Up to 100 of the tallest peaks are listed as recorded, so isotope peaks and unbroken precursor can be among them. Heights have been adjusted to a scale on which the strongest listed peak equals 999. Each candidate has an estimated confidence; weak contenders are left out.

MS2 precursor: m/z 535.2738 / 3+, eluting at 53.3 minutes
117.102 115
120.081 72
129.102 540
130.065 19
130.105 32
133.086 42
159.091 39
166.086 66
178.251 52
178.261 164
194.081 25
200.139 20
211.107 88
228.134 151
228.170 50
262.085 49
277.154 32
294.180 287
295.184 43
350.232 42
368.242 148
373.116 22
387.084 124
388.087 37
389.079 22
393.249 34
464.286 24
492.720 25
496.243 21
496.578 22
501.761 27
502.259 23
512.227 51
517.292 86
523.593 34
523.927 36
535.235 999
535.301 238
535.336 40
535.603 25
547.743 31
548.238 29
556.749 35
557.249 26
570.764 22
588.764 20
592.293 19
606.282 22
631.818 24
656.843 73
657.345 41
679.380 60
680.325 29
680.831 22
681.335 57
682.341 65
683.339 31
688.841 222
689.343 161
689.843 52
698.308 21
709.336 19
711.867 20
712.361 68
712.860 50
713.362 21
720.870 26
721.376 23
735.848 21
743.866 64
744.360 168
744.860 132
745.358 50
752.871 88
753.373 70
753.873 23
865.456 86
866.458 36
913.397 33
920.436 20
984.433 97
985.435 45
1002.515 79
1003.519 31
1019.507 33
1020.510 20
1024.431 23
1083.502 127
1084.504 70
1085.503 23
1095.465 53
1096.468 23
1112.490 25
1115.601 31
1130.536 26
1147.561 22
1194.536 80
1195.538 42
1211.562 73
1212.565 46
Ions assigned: y1+ +F 166.09, y2+ +K 294.18, y3+ +V 393.25, y4+ +A 464.29, y6+ +SQ 679.38, y7+ +W 865.46, y8+ +H 1002.52, y8++ 501.76, y9+ +L 1115.60, y10++ +M[Oxidation] 631.82, y11++ +N 688.84, y12++ +Q 752.87, b2+ +VQ 228.13, b9++ 570.76, b10+ +A 1211.56, b10++ 606.28, y2-NH3+ 277.15, y11-CH4SO++ 656.84, y11-NH3++ 680.33, y12-CH4SO++ 720.87, y12-H2O++ 743.87, y12-NH3++ 744.36, b2-NH3+ 211.11, b10-CH4SO+ 1147.56, b10-NH3+ 1194.54, a2+ 200.14, NM[Oxidation]LH internal 512.23, F immonium 120.08, W immonium 159.09, y2+ isotope 295.18, y8++ isotope 502.26, y11-CH4SO++ isotope 657.35, y11-NH3++ isotope 680.83, y11++ isotope 689.34, y11++ 2nd isotope 689.84, y12-CH4SO++ isotope 721.38, y12-NH3++ isotope 744.86, y12-NH3++ 2nd isotope 745.36, y12++ isotope 753.37, y12++ 2nd isotope 753.87, y7+ isotope 866.46, y8+ isotope 1003.52, b10-NH3+ isotope 1195.54, b10+ isotope 1212.57
Best match: VQNM[Oxidation]LHWSQAVKF
Conf.: 0.99
Elemental formula: C73H110N20O19S
Mass error: +1.2 ppm
Cleavages seen: 11 of 12
Protein match: Lysosomal acid lipase/cholesteryl ester hydrolase (LIPA, P38571)
Order not shown by the fragments: S8-Q9

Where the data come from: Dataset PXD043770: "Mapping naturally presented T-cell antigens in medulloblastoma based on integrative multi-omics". Taxonomy: Homo sapiens. The sample: material: brain tumor tissue; clinical group: medulloblastoma; extract: HLA class II immunoprecipitation (Tü39 and L243). The peptides were analyzed without enzymatic digestion. Mass spectrometer Orbitrap Fusion Lumos, fragmentation HCD.